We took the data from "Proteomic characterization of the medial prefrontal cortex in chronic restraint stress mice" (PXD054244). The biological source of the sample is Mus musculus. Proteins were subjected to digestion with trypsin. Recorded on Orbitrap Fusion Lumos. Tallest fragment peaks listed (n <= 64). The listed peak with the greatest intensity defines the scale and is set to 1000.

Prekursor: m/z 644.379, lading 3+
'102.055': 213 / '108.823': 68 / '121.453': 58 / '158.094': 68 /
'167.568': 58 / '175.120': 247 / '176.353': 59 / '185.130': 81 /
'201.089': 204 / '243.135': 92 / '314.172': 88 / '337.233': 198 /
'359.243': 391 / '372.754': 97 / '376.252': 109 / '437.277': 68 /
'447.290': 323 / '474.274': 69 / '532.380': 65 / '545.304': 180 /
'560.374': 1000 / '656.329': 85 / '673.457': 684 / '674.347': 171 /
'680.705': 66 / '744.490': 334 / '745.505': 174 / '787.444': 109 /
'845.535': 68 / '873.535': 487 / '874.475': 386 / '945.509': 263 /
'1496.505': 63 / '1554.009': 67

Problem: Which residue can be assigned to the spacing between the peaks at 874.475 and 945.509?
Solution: The step is 71.034; alanine (A) has residue mass 71.037 and matches it.

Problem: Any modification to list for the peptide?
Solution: Yes. What should be reported: a TMTpro tag on the N-terminus.

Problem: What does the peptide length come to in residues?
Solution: It has 16 residues.

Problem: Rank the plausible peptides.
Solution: [TMTpro]-AALLAELASLEADALR
Probability correct: 0.99

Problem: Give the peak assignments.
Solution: 102.055 is immonium E; 158.094 is y1-NH3; 175.120 is y1; 185.130 is int. AL; 201.089 is int. AE; 243.135 is int. EL; 314.172 is int. LAE; 359.243 is y3; 376.252 is b1; 447.290 is b2; 474.274 is y4; 532.380 is a3; 545.304 is y5; 560.374 is b3; 656.329 is y6-H2O; 673.457 is b4; 674.347 is y6; 744.490 is b5; 787.444 is y7; 873.535 is b6; 874.475 is y8; 945.509 is y9

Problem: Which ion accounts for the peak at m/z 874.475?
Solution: The ion y8 accounts for m/z 874.475: the last 8 residues (SLEADALR), charge 1+.